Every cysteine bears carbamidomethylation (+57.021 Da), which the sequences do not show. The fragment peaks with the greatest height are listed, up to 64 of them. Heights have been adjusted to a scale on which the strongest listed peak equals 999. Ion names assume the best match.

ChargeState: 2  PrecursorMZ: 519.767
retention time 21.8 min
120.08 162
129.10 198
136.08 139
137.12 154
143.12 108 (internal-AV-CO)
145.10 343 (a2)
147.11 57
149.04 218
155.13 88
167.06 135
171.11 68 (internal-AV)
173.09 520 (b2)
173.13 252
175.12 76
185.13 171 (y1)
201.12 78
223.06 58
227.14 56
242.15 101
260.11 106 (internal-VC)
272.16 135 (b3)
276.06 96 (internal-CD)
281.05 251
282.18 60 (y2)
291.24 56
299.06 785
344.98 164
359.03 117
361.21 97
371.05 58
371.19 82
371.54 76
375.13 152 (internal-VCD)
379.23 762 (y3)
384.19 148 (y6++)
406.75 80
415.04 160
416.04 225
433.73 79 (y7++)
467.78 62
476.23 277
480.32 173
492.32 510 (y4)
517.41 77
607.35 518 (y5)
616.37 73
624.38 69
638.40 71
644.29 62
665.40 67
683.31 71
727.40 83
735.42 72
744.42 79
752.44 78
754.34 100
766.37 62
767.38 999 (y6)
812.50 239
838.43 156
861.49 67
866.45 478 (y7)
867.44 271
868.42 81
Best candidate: TAVCDIPPR[Label:13C(6)15N(4)]
Estimated confidence: high
Bond coverage: 7 of 8 | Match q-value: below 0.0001

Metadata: This sample is of Homo sapiens origin. The proteins underwent trypsin digestion. The mass spectrometer used was Orbitrap Fusion Lumos, with HCD as the fragmentation method.